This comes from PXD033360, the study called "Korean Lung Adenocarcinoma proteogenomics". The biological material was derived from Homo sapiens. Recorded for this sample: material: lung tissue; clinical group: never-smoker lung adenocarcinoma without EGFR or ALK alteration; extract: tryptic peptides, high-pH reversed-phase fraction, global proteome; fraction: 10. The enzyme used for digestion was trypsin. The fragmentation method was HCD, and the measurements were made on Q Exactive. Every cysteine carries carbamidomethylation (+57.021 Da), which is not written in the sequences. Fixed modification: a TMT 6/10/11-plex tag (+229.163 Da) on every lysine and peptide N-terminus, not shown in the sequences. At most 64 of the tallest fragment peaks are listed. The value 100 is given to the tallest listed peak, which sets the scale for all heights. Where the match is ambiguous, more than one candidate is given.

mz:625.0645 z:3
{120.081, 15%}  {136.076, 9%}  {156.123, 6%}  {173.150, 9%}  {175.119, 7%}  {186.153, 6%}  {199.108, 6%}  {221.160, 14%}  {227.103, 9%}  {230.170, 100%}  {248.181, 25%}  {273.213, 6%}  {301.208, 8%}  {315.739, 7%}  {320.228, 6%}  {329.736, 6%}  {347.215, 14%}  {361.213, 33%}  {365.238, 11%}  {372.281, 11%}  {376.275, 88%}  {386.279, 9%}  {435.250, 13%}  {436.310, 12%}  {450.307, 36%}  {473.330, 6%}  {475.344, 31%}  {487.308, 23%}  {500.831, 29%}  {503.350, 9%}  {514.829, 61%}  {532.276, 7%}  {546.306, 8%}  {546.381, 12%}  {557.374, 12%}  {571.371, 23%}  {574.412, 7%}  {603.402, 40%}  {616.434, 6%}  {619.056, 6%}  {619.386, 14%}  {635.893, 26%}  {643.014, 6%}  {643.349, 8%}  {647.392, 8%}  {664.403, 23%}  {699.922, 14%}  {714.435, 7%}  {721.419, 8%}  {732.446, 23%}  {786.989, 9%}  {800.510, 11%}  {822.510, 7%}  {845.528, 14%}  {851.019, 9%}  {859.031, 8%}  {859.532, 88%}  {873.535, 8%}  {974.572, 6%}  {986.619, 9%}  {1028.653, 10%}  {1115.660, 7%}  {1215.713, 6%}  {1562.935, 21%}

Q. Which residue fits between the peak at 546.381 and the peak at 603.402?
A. Gap 57.021: glycine (G), residue mass 57.021.

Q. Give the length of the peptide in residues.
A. 11 residues in total.

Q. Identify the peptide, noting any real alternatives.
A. AKLQELEGAVK
Assignment confidence: 0.99
Other possibilities: none

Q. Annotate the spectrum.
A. 230.17 -> intact tag; 273.21 -> a1; 301.21 -> b1; 329.74 -> b2++; 376.28 -> y1; 386.28 -> b3++; 450.31 -> b4++; 475.34 -> y2; 514.83 -> b5++; 546.38 -> y3; 571.37 -> b6++; 603.40 -> y4; 619.06 -> p-H2O+++; 619.39 -> p-NH3+++; 635.89 -> b7++; 664.40 -> b8++; 699.92 -> b9++; 714.44 -> y5-H2O; 732.45 -> y5; 786.99 -> y10++; 845.53 -> y6; 974.57 -> y7; 1028.65 -> b5; 1215.71 -> y9